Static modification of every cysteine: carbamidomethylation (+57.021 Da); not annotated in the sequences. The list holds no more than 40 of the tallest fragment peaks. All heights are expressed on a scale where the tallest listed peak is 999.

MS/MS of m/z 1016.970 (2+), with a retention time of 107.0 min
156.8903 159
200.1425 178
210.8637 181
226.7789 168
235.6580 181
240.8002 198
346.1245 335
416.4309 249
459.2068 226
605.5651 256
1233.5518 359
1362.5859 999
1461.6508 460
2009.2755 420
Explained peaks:
| m/z | ion |
|---|---|
| 1233.5518 | y10 |
| 1362.5859 | y11 +E |
| 1461.6508 | y12 +V |
| 346.1245 | b3 +ETD |
| 459.2068 | b4 +L |
Shortlist:
1. ETDLIVEDFSSYSDERK (confidence 0.90)
Elemental formula: C87H133N21O35
Monoisotopic mass: 2031.9273 Da
Share of listed intensity explained: 54%
Bonds covered: 5 of 16
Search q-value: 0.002
Precursor neutral mass: 2031.925 Da

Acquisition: Sample conditions: organism: Helicobacter pylori. Proteolysis: trypsin.